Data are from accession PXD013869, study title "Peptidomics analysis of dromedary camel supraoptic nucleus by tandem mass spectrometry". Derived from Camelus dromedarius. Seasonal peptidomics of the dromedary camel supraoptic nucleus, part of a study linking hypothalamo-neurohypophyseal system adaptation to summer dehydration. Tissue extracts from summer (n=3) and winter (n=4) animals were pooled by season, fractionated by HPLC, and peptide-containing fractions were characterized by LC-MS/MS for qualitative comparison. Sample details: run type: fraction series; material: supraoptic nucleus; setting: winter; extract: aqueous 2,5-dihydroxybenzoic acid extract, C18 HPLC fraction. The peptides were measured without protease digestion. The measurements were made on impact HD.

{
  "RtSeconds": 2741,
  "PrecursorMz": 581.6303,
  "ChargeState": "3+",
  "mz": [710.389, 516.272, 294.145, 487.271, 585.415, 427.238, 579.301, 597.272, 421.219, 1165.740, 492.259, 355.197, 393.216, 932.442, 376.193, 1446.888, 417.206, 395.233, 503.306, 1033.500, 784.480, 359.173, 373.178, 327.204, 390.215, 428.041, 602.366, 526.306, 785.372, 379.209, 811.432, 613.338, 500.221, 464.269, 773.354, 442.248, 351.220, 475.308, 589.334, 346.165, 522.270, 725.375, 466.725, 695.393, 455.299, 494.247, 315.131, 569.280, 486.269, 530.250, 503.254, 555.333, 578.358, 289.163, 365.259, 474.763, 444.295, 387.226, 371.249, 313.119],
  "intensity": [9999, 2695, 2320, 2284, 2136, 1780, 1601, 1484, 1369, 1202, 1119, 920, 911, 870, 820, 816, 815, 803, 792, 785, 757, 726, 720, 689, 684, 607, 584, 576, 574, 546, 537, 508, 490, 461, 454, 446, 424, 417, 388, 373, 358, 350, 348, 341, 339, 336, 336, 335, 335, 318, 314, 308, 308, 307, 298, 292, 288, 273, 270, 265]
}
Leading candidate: VAAHHPGDFTPSVHASL 0.99
Monoisotopic mass: 1741.8536 Da
Explained intensity: 41%
Cleavages seen: 8 of 16
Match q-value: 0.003
Order not shown by the fragments: V1-H4, P6-D8, H14-L17
Peak annotations: {"int AHH": 346.165, "b4": 379.209, "int AAHH": 417.206, "y4": 427.238, "b9++": 466.725, "int PSVHA": 492.259, "b5": 516.272, "y5": 526.306, "y6": 613.338, "y7": 710.389, "b8": 785.372, "y8": 811.432, "b9": 932.442, "b10": 1033.500}